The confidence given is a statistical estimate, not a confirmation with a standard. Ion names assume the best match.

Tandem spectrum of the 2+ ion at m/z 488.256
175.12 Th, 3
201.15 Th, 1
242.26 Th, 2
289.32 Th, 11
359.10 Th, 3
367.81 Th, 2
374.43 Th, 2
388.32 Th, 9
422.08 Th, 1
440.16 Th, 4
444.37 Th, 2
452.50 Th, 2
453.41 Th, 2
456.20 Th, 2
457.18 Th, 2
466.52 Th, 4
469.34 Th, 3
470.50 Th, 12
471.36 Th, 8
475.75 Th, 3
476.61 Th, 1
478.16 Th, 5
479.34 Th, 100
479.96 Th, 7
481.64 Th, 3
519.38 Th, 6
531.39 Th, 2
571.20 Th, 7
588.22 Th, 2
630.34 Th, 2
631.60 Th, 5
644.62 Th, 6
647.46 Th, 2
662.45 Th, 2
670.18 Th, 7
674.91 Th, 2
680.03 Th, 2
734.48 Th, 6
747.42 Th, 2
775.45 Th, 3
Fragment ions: 175.12 is y1 +R, 289.32 is y2 +N, 388.32 is y3 +V, 519.38 is y4 +M, 734.48 is y6 +SQ, 367.81 is y6^2, 588.22 is b5, 630.34 is y5-NH3, 440.16 is b4-NH3, 571.20 is b5-NH3, 479.34 is p-H2O^2
Top candidate: QLSQMVNR
ID confidence: confident
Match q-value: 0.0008; Order taken from the database: Q1-L2, S3-Q4

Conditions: The sample is from Magallana gigas. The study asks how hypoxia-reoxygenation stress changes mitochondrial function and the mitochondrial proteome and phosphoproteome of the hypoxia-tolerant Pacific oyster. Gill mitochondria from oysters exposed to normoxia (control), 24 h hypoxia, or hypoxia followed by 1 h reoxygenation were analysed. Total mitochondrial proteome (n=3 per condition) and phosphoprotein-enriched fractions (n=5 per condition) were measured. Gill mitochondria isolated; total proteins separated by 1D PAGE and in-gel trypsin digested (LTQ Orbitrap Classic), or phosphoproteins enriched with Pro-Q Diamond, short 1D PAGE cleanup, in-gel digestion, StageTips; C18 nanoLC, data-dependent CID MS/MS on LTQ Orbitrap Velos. Experimental condition: material: gill mitochondria. Digestion protease: trypsin. Spectra were acquired by CID fragmentation. Fragments were measured at unit resolution, so match them within 0.5 m/z.